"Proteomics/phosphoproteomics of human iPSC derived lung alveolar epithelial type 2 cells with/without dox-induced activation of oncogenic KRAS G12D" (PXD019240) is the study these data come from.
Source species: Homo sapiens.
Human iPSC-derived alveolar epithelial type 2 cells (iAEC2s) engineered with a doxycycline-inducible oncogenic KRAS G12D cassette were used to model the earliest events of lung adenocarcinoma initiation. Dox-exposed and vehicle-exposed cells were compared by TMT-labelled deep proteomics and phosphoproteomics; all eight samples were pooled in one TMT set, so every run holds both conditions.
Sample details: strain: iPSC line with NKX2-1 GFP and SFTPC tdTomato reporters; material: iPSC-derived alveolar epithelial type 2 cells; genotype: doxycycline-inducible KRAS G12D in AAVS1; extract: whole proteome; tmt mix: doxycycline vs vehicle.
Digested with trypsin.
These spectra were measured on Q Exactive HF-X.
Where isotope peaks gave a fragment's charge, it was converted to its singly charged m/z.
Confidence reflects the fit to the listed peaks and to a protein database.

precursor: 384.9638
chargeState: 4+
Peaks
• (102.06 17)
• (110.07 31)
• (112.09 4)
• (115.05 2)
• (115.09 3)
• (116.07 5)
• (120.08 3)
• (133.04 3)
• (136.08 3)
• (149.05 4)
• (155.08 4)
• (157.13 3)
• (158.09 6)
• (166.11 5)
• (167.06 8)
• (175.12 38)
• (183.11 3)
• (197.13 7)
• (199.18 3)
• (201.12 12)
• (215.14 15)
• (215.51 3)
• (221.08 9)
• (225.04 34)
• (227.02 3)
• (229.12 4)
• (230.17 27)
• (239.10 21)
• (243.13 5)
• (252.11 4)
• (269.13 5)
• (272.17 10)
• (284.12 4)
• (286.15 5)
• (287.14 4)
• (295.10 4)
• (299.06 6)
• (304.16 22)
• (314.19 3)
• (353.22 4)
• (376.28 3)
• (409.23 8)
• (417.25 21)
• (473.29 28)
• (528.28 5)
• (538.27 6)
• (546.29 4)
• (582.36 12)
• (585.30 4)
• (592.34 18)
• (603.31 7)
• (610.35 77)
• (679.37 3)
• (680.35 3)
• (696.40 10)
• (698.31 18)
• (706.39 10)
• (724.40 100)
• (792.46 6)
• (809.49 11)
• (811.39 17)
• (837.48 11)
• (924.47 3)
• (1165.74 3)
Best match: K[TMT6plex]DHNIPGELER
Estimated probability: 0.85
Alternatives: [TMT6plex]-KDHNIPGELER 0.10
Localization is not certain.
PTMs: a TMT 6/10/11-plex tag on K1
Elemental formula: C63[13C]4H110N19[15N]O21
Calculated mass: 1535.8259 Da
Explained intensity: 68%
Bond coverage: 9 of 10
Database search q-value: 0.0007
Species: Homo sapiens
Neutral mass: 1535.826 Da
Order taken from the database: K1-D2
Assignments for the first candidate: 175.12 y(1); 304.16 y(2); 417.25 y(3); 546.29 y(4); 603.31 y(5); 473.29 b(2); 610.35 b(3); 724.40 b(4); 837.48 b(5); 158.09 y(1)-NH3; 286.15 y(2)-H2O; 287.14 y(2)-NH3; 528.28 y(4)-H2O; 585.30 y(5)-H2O; 592.34 b(3)-H2O; 706.39 b(4)-H2O; 582.36 a(3); 696.40 a(4); 809.49 a(5); 155.08 int(PG); 215.14 int(EL-CO); 243.13 int(EL); 252.11 int(HN); 284.12 int(PGE); 102.06 E immonium; 110.07 H immonium; 112.09 R-NH3 immonium; 230.17 tag ion